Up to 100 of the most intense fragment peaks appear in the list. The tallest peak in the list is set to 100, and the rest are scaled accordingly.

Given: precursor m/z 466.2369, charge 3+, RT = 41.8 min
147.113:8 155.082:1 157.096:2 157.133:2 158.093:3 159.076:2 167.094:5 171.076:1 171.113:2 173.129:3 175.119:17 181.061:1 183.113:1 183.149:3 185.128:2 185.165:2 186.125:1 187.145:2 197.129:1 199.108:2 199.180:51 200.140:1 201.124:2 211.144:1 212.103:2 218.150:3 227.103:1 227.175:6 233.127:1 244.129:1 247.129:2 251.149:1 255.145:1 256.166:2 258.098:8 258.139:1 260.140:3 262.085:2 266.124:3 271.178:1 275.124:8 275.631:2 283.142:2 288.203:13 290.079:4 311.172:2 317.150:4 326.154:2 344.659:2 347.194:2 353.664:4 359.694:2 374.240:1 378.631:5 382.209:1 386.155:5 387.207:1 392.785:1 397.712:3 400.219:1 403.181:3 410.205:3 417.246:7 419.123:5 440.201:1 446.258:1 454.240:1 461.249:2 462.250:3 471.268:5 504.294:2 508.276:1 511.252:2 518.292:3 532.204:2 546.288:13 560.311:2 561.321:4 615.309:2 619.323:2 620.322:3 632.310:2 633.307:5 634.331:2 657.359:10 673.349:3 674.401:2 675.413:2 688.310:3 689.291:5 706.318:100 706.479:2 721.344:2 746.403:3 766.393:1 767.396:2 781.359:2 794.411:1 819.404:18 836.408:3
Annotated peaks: 147.113 [y1], 218.150 [y2], 374.240 [y4], 518.292 [y6], 746.403 [y8], 266.124 [b2], 403.181 [b3], 275.631 [b4^2], 326.154 [b5^2], 200.140 [y2-18], 201.124 [y2-17], 615.309 [y7-18], 317.150 [b5-18^2], 167.094 [a1]
Suggested sequence: H(cam)AHFTLDGSGVAK [less likely, 20%] / (cam)-HAHFTLDGSGVAK [less likely, 15%]
The site of the modification is ambiguous.
Neutral mass: 1395.689 Da

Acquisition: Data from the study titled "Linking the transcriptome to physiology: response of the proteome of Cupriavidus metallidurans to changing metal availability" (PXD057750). The sample comes from Cupriavidus metallidurans CH34. Conditions of this sample: medium: Tris-buffered mineral salt medium with sodium gluconate. The peptides come from proteins digested with trypsin. Recorded with HCD fragmentation (instrument: Orbitrap Exploris 480).